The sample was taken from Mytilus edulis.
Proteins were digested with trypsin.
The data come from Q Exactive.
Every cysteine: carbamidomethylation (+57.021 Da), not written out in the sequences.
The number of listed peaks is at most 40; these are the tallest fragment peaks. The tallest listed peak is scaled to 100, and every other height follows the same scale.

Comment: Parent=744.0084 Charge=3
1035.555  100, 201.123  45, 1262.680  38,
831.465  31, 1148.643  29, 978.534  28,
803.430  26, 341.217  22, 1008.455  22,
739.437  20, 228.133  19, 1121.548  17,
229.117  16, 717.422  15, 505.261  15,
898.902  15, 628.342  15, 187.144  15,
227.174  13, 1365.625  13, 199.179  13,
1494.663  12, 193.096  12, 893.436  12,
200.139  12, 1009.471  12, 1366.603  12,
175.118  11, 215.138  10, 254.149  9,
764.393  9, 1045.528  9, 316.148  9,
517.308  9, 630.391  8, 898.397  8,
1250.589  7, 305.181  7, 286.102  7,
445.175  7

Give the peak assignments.
- 187.144: a2
- 215.138: b2
- 254.149: b3-H2O
- 305.181: y3
- 505.261: y5
- 764.393: y7
- 893.436: y8
- 898.397: y16²⁺
- 898.902: b16²⁺
- 1008.455: y9
- 1121.548: y10
- 1250.589: y11
- 1365.625: y12
- 1494.663: y13

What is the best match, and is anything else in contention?
1. LTGYSDVEDELDEMKAEASK - 0.99

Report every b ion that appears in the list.
b2 and b16.